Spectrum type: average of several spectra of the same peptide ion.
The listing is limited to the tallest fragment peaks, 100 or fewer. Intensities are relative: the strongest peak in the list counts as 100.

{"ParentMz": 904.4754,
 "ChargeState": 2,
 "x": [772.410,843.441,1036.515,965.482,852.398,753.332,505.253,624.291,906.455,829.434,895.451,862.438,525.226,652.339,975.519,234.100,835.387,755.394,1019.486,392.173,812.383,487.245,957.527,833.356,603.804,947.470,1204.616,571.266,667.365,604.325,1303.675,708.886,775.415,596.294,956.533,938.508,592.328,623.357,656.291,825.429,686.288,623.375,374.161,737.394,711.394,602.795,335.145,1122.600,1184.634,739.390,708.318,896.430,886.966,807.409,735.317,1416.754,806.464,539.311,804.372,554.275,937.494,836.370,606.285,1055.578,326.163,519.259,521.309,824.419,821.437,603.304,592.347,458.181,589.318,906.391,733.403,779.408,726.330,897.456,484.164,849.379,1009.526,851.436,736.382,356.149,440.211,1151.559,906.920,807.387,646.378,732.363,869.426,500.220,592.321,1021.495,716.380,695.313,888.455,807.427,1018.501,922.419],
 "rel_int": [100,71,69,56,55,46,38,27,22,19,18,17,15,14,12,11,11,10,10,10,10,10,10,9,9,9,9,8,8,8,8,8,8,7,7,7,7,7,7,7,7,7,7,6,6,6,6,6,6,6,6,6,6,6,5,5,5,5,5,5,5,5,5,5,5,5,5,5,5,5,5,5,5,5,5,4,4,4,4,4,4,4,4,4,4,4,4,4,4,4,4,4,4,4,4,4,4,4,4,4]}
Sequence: PSNPEVEVIAPAVIGTTN
Match confidence: 99%
Alternatives: none close
Formula: C79H130N20O28; Calculated monoisotopic mass: 1806.9363 Da; Bond coverage: 9 of 17; Order taken from the database: P1-E5, P11-A12, G15-N18
Identified fragments: internal PEV at 326.16 | y4-H2O at 374.16 | y4 at 392.17 | internal NPEV at 440.21 | y5-H2O at 487.25 | y5 at 505.25 | b5 at 525.23 | internal PAVIGT at 539.31 | internal PEVEV at 554.28 | a6 at 596.29 | y6 at 604.33 | b6-H2O at 606.29 | b6 at 624.29 | internal PEVEVI at 667.37 | b7-H2O at 735.32 | b7 at 753.33 | y8-NH3 at 755.39 | y8 at 772.41 | y9-H2O at 825.43 | y9 at 843.44 | b8 at 852.40 | prec-H2O²⁺ at 895.45 | a9 at 937.49 | y10-H2O at 938.51 | b9-H2O at 947.47 | y10 at 956.53 | b9 at 965.48 | b10-H2O at 1018.50 | b10-NH3 at 1019.49 | b10 at 1036.52 | y12 at 1184.63 | b12 at 1204.62 | b13 at 1303.68 | b14 at 1416.75

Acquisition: The sample was sourced from Zea mays. Which fragmentation method? CID.